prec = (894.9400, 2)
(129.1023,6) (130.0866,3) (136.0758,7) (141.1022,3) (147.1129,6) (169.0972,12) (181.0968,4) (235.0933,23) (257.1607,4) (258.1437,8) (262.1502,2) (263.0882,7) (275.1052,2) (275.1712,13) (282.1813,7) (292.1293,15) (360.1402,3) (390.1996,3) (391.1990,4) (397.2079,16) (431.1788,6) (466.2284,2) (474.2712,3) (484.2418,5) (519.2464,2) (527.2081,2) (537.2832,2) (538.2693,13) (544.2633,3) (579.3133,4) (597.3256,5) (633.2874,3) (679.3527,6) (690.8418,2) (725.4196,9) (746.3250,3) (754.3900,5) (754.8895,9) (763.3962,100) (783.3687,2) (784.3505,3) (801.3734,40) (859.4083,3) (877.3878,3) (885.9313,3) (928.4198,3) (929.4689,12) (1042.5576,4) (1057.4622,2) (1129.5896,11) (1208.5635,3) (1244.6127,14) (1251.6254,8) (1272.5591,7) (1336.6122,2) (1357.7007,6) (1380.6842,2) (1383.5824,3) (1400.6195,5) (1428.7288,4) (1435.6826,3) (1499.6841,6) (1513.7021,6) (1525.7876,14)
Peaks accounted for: y1-H2O = 129.1023; y1-NH3 = 130.0866; int(PA-CO) = 141.1022; y1 = 147.1129; int(PA) = 169.0972; a2 = 235.0933; y2-H2O = 257.1607; y2-NH3 = 258.1437; b2 = 263.0882; y2 = 275.1712; int(IPA) = 282.1813; b3 = 360.1402; y3 = 390.1996; int(PALD) = 397.2079; b4 = 431.1788; int(PALDS) = 484.2418; y4 = 519.2464; int(PANED) = 527.2081; b5 = 544.2633; int(PALDSL) = 597.3256; y5 = 633.2874; y12++ = 679.3527; b13-H2O++ = 690.8418; b7 = 746.3250; y14-H2O++ = 754.3900; y14-NH3++ = 754.8895; y14++ = 763.3962; y7-H2O = 783.3687; y7-NH3 = 784.3505; y7 = 801.3734; b8 = 859.4083; precursor-NH3++ = 885.9313; y8 = 929.4689; y9 = 1042.5576; y10 = 1129.5896; y11 = 1244.6127; b12-H2O = 1251.6254; y12 = 1357.7007; y13 = 1428.7288; b14 = 1513.7021; y14 = 1525.7876
Best hit: C[+45.9877]IPALDSLKPANEDQK isolated at M+1
Estimated probability: 90%
Elemental formula: C75H126N20O26S2
Explained intensity: 78%
Order not shown by the fragments: C1-I2, P10-A11
Looks chimeric with: YQVQSQENFEPFM[+15.9949]K, 2+, precursor 895.91. Ions: b2 = 292.1293; b3 = 391.1990; y4 = 538.2693; y7 = 928.4198; y8 = 1057.4622; y10 = 1272.5591; y11 = 1400.6195; y12 = 1499.6841

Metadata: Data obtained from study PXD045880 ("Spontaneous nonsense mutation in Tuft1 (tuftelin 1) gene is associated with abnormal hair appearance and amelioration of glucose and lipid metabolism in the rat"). Organism: Rattus norvegicus. Experimental condition: strain: BXH6 recombinant inbred; material: liver; genotype: Tuft1 nonsense mutant. Protease used: trypsin. Fragmentation was carried out by HCD, with Orbitrap Exploris 480 as the instrument.